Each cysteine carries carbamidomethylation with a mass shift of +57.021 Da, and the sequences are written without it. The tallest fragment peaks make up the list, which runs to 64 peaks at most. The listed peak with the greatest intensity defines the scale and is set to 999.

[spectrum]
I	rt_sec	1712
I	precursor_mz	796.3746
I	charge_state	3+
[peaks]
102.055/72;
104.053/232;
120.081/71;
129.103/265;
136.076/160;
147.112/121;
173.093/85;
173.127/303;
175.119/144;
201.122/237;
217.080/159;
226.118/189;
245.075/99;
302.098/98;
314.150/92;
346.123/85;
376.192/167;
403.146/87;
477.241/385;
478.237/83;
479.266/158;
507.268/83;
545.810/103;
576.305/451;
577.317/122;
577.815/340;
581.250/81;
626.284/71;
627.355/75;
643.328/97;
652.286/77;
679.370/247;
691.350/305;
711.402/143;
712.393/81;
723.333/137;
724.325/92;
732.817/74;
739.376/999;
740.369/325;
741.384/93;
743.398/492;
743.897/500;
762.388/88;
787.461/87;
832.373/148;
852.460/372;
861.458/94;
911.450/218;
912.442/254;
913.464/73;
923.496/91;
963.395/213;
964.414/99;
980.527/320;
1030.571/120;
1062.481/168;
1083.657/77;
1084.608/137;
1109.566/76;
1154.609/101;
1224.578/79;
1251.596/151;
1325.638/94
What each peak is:
- 175.119: y1 +R
- 376.192: y3 +SN
- 477.241: y4 +T
- 576.305: y5 +V
- 739.376: y6 +Y
- 852.460: y7 +I
- 923.496: y8 +A
- 980.527: y9 +G
- 1109.566: y10 +E
- 1224.578: y11 +D
- 1325.638: y12 +T
- 173.093: b2 +AT
- 832.373: b8
- 963.395: b9 +M
- 1062.481: b10 +V
- 732.817: b14²⁺
- 302.098: internal-DEG
- 346.123: internal-TED
- 403.146: internal-TDEG
- 102.055: immonium E
- 104.053: immonium M
- 136.076: immonium Y
Possible peptides:
* ATEDKSAEMVTDEGAIYVTSNR (99%)
Modified residues: none
Chemical formula: C98H159N27O40S
Calculated monoisotopic mass: 2386.0958 Da
Explained intensity: 41%

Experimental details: Biological source: Arabidopsis thaliana. The digestion used trypsin. Instrument of acquisition: Q Exactive Plus.